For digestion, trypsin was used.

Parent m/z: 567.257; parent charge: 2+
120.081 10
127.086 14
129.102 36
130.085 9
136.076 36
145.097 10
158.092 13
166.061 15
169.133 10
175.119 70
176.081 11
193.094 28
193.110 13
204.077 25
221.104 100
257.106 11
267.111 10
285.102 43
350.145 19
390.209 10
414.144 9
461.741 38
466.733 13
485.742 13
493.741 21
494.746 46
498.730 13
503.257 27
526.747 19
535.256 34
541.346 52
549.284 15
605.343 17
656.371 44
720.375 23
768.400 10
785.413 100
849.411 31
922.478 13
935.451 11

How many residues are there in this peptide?
Number of residues: 9.

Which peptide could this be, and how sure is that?
1. M(ox)HEDGIIM(ox)R: 99%

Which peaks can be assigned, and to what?
y1-NH3 = 158.092, y1 = 175.119, b2-CH4SO = 221.104, a2 = 257.106, b2 = 285.102, b6²⁺ = 350.145, b3 = 414.144, y8-CH4SO²⁺ = 461.741, y8²⁺ = 493.741, prec-CH4SO²⁺ = 535.256, y5-CH4SO = 541.346, y5 = 605.343, y6-CH4SO = 656.371, y6 = 720.375, y7-CH4SO = 785.413, y7 = 849.411, y8-CH4SO = 922.478